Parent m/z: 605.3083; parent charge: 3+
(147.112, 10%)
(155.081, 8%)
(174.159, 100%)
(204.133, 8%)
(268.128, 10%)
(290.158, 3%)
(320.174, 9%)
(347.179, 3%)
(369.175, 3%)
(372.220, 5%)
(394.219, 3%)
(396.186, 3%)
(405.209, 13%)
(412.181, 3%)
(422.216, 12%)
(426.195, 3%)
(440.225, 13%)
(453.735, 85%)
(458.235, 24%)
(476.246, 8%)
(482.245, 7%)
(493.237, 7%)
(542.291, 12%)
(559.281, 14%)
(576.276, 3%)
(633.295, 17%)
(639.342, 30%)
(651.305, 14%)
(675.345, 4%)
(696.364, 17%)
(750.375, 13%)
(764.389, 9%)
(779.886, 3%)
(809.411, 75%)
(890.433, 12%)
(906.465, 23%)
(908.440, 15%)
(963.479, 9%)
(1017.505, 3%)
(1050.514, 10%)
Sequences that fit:
* TGPPGPSGISGPP[Oxidation]GPP[Oxidation]GPAGK (moderate, 75%)
Precursor neutral mass: 1812.903 Da
Identified fragments: y1 (147.11) | y2 (204.13) | y4 (372.22) | y6 (542.29) | y7 (639.34) | y7^2 (320.17) | y8 (696.36) | y9 (809.41) | y9^2 (405.21) | y10 (906.47) | y10^2 (453.74) | y11 (963.48) | y11^2 (482.25) | y12 (1050.51) | y18^2 (779.89) | b8 (651.31) | b9 (764.39) | b11 (908.44) | b7-H2O (576.28) | b8-H2O (633.30) | b11-H2O (890.43) | internal GP (155.08) | internal GPP[Oxidation] (268.13) | internal PGPSG (396.19) | internal PPGPSG (493.24)

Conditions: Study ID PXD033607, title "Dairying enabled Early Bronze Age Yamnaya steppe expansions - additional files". Sample species: Homo sapiens. Recorded for this sample: run type: blank. Cleavage enzyme: trypsin. Acquisition details: instrument Q Exactive HF, fragmentation HCD.